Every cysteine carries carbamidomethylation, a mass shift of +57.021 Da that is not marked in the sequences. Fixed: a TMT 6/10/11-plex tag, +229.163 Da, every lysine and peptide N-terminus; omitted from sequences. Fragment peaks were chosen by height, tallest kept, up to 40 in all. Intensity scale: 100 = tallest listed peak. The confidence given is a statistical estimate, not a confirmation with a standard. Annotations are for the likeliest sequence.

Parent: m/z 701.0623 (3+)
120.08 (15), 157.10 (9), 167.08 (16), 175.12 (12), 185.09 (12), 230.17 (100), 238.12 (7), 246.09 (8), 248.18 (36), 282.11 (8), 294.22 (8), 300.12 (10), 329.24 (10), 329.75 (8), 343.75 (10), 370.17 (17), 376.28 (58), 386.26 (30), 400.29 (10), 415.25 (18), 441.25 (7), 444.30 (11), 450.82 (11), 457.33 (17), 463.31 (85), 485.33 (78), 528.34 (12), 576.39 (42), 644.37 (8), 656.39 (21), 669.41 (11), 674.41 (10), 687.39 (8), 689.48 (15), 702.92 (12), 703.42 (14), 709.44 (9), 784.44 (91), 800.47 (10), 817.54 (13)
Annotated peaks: 157.10 = int GV | 167.08 = int PS-H2O | 185.09 = int PS | 230.17 = cleaved tag | 246.09 = int NM | 282.11 = int PSD-H2O | 300.12 = int PSD | 329.24 = b1 | 370.17 = int PSAN | 376.28 = y1 | 386.26 = b2 | 457.33 = a3 | 463.31 = y2 | 485.33 = b3 | 576.39 = y3 | 669.41 = b5 | 689.48 = y4 | 784.44 = b6 | 817.54 = y6
Candidates, best first:
#1 VGVPSDPSANMGALISK	firm
Modified residues: only the fixed ones; Elemental formula: C86[13C]8H159N21[15N]2O28S; Mass error: -0.2 ppm; Intensity explained: 71%; Source protein: 2-aminomuconic semialdehyde dehydrogenase (Aldh8a1, Q8BH00); Residues the ladder does not order: P4-S5, P7-M11, G12-A13

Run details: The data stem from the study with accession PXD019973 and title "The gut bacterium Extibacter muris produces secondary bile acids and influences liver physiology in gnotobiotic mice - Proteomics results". Material from Mus musculus was analysed. Conditions of this sample: material: liver. Protein cleavage by trypsin. Source instrument: Q Exactive HF.